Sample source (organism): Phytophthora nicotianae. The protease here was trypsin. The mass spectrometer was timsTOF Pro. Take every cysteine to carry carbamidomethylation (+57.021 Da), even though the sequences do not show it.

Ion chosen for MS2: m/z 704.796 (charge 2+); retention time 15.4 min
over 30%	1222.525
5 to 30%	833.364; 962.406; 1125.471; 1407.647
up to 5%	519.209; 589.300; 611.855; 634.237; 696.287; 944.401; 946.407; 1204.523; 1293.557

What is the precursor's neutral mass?
Evaluating 2 × (m/z − 1.00728) gives 1407.577 Da.

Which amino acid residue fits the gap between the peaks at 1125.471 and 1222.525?
gap=97.054; residue=proline (P); residue mass=97.053

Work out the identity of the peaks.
{"589.300": "y5", "833.364": "y7", "962.406": "y8", "1125.471": "y9", "1222.525": "y10", "1293.557": "y11", "944.401": "y8-H2O", "1204.523": "y10-H2O", "696.287": "precursor-NH3^2", "519.209": "int PYEE", "634.237": "int PYEED"}

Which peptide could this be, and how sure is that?
DAPYEEDEDVAR (99%)

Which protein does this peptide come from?
ABC transporter domain-containing protein (L914_08969, W2NBW0), residues 1518 to 1529; the same sequence is also encoded elsewhere (other genes: 4).

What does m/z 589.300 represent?
m/z 589.300 is labelled y5, which refers to the last 5 residues (EDVAR), charge 1+.

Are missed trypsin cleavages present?
No, none.